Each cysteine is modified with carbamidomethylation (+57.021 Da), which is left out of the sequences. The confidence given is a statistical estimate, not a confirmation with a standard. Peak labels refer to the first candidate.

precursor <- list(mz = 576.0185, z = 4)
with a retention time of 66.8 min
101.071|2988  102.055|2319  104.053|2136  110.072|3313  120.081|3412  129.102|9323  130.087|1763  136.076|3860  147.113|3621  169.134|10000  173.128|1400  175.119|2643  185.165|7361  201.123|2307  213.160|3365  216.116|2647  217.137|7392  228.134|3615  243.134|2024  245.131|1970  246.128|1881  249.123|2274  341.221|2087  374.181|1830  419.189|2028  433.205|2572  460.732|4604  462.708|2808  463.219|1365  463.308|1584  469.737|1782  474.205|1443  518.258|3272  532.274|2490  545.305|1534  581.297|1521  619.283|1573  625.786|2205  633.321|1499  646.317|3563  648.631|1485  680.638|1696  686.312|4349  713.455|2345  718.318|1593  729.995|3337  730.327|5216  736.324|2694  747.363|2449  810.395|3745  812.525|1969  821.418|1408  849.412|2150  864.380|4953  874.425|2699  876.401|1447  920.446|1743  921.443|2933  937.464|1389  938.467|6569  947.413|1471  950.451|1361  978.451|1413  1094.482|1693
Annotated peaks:
ion	m/z
immonium Q	101.071
immonium E	102.055
immonium M	104.053
immonium H	110.072
immonium F	120.081
y(1)-H2O	129.102
y(1)-NH3	130.087
immonium Y	136.076
y(1)	147.113
y(2)-NH3	201.123
a(2)	217.137
b(2)	245.131
y(8)^2	474.205
y(16)^3	619.283
y(11)^2	625.786
y(18)^3	686.312
y(19)^3	729.995
y(19)^3 13C	730.327
y(15)^2	864.380
y(8)	947.413
y(9)	1094.482
Putative IDs:
1. LMNSKGEYQGVFHCAMETAK | 90%
Modified residues: only the fixed ones; Formula: C98H153N27O31S3; Monoisotopic mass: 2300.0388 Da; Explained intensity: 39%; Order taken from the database: N3-S4, G6-Q9, G10-V11, H13-A19

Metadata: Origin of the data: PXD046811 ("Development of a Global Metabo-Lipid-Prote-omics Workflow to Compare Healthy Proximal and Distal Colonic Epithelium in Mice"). The sample comes from Mus musculus. Sample details: genotype: wild type; health: healthy. The proteins had been digested by trypsin. MS2 spectra: HCD, acquired on Q Exactive HF-X.